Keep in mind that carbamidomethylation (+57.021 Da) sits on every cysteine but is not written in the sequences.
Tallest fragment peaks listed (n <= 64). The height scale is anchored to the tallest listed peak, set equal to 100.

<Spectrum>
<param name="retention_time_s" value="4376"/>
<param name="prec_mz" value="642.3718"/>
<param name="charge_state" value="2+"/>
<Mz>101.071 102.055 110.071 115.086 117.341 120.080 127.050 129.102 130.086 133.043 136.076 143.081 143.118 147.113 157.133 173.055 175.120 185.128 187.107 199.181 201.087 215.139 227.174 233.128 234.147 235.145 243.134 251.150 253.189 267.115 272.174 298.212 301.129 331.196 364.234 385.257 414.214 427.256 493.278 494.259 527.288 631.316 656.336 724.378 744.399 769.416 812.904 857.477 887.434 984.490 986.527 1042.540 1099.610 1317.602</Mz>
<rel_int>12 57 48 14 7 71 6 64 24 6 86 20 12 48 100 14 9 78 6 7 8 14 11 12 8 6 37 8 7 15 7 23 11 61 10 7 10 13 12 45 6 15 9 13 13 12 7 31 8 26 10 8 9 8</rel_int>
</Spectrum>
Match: ALLEIIHYPSK
Confidence: 99%
Calculated monoisotopic mass: 1282.7285 Da
Share of listed intensity explained: 72%
Cleavages seen: 9 of 10
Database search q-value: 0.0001
From protein: Peptide deformylase (def, P56419)
Fragment matches: 157.13 -> a2+, 136.08 -> Imm-Y, 185.13 -> b2+, 129.10 -> y1-H2O+, 331.20 -> y3+, 102.06 -> Imm-E, 110.07 -> Imm-H, 147.11 -> y1+, 494.26 -> y4+, 243.13 -> internal-LE, 857.48 -> y7+, 130.09 -> y1-NH3+, 298.21 -> b3+, 631.32 -> y5+, 215.14 -> internal-LE-CO, 427.26 -> b4+, 744.40 -> y6+, 493.28 -> internal-EIIH, 301.13 -> internal-HY, 227.17 -> internal-LL, 986.53 -> y8+, 364.23 -> internal-IIH, 414.21 -> internal-IHY, 1099.61 -> y9+, 251.15 -> internal-IH, 234.15 -> y2+, 199.18 -> internal-LL-CO

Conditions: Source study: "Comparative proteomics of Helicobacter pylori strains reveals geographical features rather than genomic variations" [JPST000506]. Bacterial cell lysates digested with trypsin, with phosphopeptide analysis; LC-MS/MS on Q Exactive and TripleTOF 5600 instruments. Experimental condition: organism: Helicobacter pylori. Proteins were proteolysed with trypsin.